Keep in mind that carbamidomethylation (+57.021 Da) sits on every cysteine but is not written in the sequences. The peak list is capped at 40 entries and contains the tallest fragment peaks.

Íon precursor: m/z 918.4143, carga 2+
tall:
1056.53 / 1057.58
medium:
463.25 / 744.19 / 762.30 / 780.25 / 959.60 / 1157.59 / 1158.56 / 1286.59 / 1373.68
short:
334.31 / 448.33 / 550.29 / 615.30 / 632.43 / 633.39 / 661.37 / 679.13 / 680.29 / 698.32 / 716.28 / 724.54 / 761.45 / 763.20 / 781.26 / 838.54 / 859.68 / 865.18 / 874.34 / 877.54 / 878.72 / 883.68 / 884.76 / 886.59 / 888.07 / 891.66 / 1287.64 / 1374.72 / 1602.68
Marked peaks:
y10: 1056.53
y10 iso1: 1057.58
y11: 1157.59
b7-H2O: 762.30
b7: 780.25
y11 iso1: 1158.56
y9: 959.60
y12: 1286.59
y13: 1373.68
b4: 463.25
y6: 632.43
b8: 877.54
b6: 679.13
y4: 448.33
y6-NH3: 615.30
y12 iso1: 1287.64
b6-H2O: 661.37
y13 iso1: 1374.72
b7-H2O iso1: 763.20
y7: 761.45
b5: 550.29
b8 iso1: 878.72
b15: 1602.68
b3: 334.31
b7 iso1: 781.26
Peptide: M[Oxidation]ADESETPPTELADVSK, 0.99
Precursor mass error: -0.1 ppm
Bond coverage: 10 of 16
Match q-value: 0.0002

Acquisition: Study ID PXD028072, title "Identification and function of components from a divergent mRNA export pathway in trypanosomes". The sample comes from Trypanosoma cruzi Dm28c. The sample: strain: Dm28c; genotype: wild type. enzyme=trypsin. Mass spectrometer: LTQ Orbitrap XL ETD. Fragment m/z values are accurate only to about 0.5.